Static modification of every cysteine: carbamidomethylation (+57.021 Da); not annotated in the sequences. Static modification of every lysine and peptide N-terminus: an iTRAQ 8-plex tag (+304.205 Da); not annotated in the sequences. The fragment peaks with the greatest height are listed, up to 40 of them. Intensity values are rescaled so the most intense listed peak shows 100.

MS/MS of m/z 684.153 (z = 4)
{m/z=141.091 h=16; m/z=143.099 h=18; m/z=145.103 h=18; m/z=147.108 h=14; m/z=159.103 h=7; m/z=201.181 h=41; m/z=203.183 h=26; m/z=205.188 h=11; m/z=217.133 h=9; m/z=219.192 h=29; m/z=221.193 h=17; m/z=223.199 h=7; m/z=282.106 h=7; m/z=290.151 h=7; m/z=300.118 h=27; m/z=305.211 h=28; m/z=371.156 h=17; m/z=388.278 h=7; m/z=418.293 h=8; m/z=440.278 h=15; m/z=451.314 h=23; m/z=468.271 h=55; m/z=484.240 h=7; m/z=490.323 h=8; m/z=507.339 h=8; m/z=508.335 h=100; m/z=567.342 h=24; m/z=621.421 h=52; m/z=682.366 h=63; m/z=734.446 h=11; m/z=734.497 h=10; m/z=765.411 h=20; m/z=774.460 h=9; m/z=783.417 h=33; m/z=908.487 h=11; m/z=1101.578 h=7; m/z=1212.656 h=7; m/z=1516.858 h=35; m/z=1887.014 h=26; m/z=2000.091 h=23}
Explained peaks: y1 at 451.314; y2 at 508.335; y3 at 621.421; y4 at 734.497; b1 at 468.271; b2 at 567.342; b3 at 682.366; b4 at 783.417; b8 at 1516.858; b11^2 at 908.487; b12 at 1887.014; b13 at 2000.091; y2-H2O at 490.323; b4-H2O at 765.411; a1 at 440.278; internal-PSD-H2O at 282.106; internal-PSD at 300.118; internal-PSDA at 371.156; internal-PSDAL at 484.240; internal-PFGK at 734.446; intact tag at 305.211
ID: YVDTPFGKPSDALILGK [0.99]
Elemental formula: C106[13C]21H205N28[15N]3O34 | Intensity explained: 69% | Bonds covered: 11 of 16 | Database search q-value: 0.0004 | Organism: Mus musculus | Neutral mass: 2732.583 Da

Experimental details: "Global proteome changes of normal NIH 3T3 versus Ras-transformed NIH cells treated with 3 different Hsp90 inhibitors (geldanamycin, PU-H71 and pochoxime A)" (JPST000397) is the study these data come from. Sample organism: Mus musculus. Conditions of this sample: material: cultured fibroblast cells; time: 24 h treatment; medium: DMEM with 10% fetal bovine serum; mixed in run: normal NIH-3T3 and Ras-transformed NIH-3T3 cells treated with vehicle (DMSO), geldanamycin, PU-H71 or pochoxime A. Enzyme: trypsin. Tandem mass spectra were obtained on TripleTOF 5600.